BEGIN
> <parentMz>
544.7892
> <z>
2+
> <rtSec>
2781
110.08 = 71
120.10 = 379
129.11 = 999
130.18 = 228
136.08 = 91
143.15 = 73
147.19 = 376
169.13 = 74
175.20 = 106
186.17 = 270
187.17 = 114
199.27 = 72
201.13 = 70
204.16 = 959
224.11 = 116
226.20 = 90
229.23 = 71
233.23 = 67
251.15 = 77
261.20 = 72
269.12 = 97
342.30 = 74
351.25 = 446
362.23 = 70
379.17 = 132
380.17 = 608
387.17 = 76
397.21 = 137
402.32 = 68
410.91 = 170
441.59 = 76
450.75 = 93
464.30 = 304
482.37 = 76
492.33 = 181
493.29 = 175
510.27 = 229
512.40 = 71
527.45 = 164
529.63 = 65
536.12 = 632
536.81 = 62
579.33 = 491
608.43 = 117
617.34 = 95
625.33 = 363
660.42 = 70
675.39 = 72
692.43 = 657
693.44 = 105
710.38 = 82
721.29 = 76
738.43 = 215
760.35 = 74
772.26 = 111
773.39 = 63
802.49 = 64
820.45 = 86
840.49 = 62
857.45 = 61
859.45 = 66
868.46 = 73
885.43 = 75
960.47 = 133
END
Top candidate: D(-18.01)GNKLDLFGK (prob. 85%)
PTMs: dehydration on D1
Chemical formula: C49H77N13O15
Theoretical neutral mass: 1087.5662 Da
Precursor error: -2.2 ppm
Explained intensity: 73%
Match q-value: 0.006
Order not shown by the fragments: D1-N3
What each peak is: 120.10 imm F, 129.11 y(1)-18, 147.19 y(1), 186.17 y(2)-18, 204.16 y(2), 251.15 b(3)-18, 269.12 b(3), 351.25 y(3), 379.17 b(4)-18, 380.17 b(4)-17, 397.21 b(4), 410.91 y(7)^2, 464.30 y(4), 482.37 a(5), 492.33 b(5)-18, 510.27 b(5), 536.12 precursor-18^2, 579.33 y(5), 625.33 b(6), 675.39 y(6)-17, 692.43 y(6), 693.44 y(6) isotope, 710.38 a(7), 721.29 b(7)-17, 738.43 b(7), 802.49 y(7)-18, 820.45 y(7), 857.45 a(8), 868.46 b(8)-17, 885.43 b(8)

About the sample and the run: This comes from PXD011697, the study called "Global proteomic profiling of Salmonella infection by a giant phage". The sample: organism: Salmonella enterica serovar Typhimurium; material: cells; medium: M9CA medium with glucose. Protein digestion was performed with trypsin. Instrument = Orbitrap Fusion Lumos. Fragment m/z values are accurate only to about 0.5.